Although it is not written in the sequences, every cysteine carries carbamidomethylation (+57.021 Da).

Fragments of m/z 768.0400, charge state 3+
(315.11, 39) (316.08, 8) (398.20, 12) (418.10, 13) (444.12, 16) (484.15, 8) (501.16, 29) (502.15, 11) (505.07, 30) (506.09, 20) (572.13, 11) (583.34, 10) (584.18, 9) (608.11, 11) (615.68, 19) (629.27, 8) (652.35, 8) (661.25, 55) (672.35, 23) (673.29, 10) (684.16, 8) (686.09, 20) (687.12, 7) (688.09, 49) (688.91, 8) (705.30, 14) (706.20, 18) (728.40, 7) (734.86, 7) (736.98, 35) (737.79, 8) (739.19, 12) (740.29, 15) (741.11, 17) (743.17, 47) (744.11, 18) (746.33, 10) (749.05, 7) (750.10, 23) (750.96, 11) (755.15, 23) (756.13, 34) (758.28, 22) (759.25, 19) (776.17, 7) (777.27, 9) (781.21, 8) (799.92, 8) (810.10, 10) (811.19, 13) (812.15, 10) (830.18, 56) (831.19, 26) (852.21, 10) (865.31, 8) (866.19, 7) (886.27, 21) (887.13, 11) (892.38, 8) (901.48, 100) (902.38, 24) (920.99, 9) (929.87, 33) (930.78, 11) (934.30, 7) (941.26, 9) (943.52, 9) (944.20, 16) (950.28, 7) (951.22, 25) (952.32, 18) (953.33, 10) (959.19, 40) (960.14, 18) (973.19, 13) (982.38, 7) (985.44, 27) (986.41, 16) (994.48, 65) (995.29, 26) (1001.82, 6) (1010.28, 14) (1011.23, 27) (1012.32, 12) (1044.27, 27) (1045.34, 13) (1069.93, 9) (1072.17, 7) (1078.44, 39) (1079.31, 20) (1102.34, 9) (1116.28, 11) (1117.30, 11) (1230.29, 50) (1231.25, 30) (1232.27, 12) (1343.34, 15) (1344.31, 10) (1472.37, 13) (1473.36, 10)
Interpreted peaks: 315.11: y3 +PAK, 444.12: y4 +E, 501.16: y5 +G, 572.13: y6 +A, 686.09: y7 +N, 743.17: y8 +G, 830.18: y9 +S, 959.19: y10 +E, 1072.17: y11 +L, 1010.28: y20++, 608.11: b6, 755.15: b7 +M(ox), 886.27: b8 +M, 973.19: b9 +S, 1044.27: b10 +A, 1230.29: b12 +GE, 615.68: b12++, 672.35: b13++ +L, 736.98: b14++ +E, 901.48: b18++, 929.87: b19++ +G, 994.48: b20++ +E, 1078.44: b22++ +PA, 941.26: y10-H2O, 892.38: b18-H2O++, 985.44: b20-H2O++, 502.15: y5 M+1, 687.12: y7 M+1, 744.11: y8 M+1, 831.19: y9 M+1, 887.13: b8 M+1, 960.14: y10 M+1, 1045.34: b10 M+1, 1231.25: b12 M+1
Likeliest peptide: LGINPIM(ox)MSAGELESGNAGEPAK (possible); or LGINPIMM(ox)SAGELESGNAGEPAK (possible)
The fragments leave the site open.
Measured neutral mass: 2301.098 Da

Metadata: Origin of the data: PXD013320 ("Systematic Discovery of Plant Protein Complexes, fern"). The sample material stems from Ceratopteris richardii. Sample conditions: run type: fraction series; material: frond extract; extract: native extract, size exclusion chromatography. The digesting enzyme was trypsin. Spectrometer: Orbitrap Fusion. Expect fragment mass errors of up to 0.5 m/z.